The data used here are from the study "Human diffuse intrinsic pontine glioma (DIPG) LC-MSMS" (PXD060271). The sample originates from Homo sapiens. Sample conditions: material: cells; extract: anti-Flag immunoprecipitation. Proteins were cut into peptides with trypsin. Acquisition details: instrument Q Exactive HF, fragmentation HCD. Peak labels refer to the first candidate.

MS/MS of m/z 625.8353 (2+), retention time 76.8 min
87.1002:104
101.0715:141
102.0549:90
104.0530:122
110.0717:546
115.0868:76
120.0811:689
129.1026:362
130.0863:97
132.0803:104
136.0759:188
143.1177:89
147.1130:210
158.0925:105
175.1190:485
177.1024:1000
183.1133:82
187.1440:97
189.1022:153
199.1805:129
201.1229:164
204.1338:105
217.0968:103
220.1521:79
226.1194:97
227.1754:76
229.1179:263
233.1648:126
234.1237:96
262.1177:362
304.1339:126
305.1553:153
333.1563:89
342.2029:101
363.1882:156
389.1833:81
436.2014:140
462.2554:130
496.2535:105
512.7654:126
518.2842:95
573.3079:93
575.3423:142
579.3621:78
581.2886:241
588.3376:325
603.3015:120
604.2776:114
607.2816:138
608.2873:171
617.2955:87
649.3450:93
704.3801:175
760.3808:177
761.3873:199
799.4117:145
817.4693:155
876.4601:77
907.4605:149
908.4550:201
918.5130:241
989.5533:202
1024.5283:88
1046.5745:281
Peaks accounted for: [(147.1130, "y1+"), (363.1882, "y3+"), (462.2554, "y4+"), (575.3423, "y5+"), (704.3801, "y6+"), (817.4693, "y7+"), (918.5130, "y8+"), (989.5533, "y9+"), (1046.5745, "y10+"), (262.1177, "b2+"), (333.1563, "b3+"), (129.1026, "y1-H2O+"), (130.0863, "y1-NH3+"), (177.1024, "a1+"), (234.1237, "a2+"), (342.2029, "internal EIV"), (102.0549, "E immonium"), (120.0811, "F immonium")]
Top hit: [Carbamidomethyl]-FGATLEIVTDK (0.85)
Modifications: carbamidomethylation on the N-terminus
Molecular formula: C56H91N13O19
Calculated monoisotopic mass: 1249.6554 Da
Precursor mass error: +0.5 ppm
Cleavages seen: 9 of 10
From protein: Eukaryotic peptide chain release factor subunit 1 (ETF1, P62495)
Position in protein: 385-395
Neutral mass: 1249.656 Da